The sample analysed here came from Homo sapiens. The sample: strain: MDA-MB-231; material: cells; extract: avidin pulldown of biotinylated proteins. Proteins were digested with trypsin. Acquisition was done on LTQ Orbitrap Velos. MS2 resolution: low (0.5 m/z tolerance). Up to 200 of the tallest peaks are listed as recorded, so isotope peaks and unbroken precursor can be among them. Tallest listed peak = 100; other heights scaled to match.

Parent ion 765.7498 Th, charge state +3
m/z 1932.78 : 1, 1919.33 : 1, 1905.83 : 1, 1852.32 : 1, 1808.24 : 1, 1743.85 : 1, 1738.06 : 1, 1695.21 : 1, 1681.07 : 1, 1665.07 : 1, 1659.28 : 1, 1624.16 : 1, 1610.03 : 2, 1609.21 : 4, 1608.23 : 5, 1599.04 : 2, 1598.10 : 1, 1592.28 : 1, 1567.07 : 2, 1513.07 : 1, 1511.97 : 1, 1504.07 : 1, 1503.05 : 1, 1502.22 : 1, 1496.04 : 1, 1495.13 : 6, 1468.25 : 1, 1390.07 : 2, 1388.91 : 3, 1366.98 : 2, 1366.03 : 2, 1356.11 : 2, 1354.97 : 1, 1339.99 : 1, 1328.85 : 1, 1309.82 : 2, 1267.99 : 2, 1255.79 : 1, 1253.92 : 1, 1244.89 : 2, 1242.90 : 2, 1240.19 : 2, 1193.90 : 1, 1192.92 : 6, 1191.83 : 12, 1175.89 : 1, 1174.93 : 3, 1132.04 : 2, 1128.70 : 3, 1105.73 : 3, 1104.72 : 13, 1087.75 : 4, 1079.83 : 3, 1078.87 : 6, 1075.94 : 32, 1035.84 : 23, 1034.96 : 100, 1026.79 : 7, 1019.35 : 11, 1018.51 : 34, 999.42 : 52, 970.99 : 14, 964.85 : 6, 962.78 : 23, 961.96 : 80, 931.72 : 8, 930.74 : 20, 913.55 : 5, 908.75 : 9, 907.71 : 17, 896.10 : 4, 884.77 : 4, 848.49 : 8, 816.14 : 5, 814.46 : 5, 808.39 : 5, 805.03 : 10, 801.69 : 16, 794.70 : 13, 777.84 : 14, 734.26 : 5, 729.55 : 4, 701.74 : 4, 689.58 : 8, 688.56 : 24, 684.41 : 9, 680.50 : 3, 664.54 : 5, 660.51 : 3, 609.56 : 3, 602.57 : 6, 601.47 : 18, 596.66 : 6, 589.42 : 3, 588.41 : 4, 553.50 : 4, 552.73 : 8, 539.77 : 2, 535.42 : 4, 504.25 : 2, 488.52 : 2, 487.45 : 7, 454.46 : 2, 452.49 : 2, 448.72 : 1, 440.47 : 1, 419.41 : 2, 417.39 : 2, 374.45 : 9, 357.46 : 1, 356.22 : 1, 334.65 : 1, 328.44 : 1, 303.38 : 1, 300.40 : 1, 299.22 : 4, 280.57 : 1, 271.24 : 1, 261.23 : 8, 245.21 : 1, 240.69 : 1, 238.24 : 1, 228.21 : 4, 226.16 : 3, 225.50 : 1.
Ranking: no peptide assigned